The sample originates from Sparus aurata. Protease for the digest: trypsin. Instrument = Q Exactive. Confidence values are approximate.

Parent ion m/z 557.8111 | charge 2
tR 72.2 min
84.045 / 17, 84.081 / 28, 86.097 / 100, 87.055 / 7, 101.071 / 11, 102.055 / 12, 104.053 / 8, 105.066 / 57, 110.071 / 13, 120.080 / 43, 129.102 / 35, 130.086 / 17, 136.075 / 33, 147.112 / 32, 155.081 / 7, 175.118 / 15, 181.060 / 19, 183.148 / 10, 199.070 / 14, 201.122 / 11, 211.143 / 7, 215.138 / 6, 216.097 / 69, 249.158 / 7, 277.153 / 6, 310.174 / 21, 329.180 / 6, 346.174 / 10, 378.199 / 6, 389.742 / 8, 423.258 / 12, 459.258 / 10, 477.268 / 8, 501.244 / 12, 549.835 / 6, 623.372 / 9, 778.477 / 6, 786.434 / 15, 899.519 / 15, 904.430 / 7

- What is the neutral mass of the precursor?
  (m/z − 1.00728) × 2 = 1113.608 Da.

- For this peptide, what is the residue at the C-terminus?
  It is lysine (K).

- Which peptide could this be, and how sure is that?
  {"SQLYTVIYK": "99%"}

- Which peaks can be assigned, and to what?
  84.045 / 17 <Imm-Q-NH3>, 84.081 / 28 <Imm-K-NH3>, 86.097 / 100 <Imm-L/I>, 87.055 / 7 <unassigned>, 101.071 / 11 <Imm-Q>, 102.055 / 12 <unassigned>, 104.053 / 8 <unassigned>, 105.066 / 57 <unassigned>, 110.071 / 13 <unassigned>, 120.080 / 43 <unassigned>, 129.102 / 35 <y1-H2O>, 130.086 / 17 <y1-NH3>, 136.075 / 33 <Imm-Y>, 147.112 / 32 <y1>, 155.081 / 7 <unassigned>, 175.118 / 15 <unassigned>, 181.060 / 19 <unassigned>, 183.148 / 10 <unassigned>, 199.070 / 14 <b2-NH3>, 201.122 / 11 <int. TV>, 211.143 / 7 <unassigned>, 215.138 / 6 <unassigned>, 216.097 / 69 <b2>, 249.158 / 7 <int. LY-CO>, 277.153 / 6 <int. LY>, 310.174 / 21 <y2>, 329.180 / 6 <b3>, 346.174 / 10 <unassigned>, 378.199 / 6 <int. LYT>, 389.742 / 8 <unassigned>, 423.258 / 12 <y3>, 459.258 / 10 <unassigned>, 477.268 / 8 <int. LYTV>, 501.244 / 12 <unassigned>, 549.835 / 6 <unassigned>, 623.372 / 9 <y5>, 778.477 / 6 <unassigned>, 786.434 / 15 <y6>, 899.519 / 15 <y7>, 904.430 / 7 <unassigned>

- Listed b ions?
  b2 and b3.

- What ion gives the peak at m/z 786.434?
  It is y6 at m/z 786.434: the last 6 residues (YTVIYK), charge 1+.

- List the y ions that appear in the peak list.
  y1, y2, y3, y5, y6 and y7.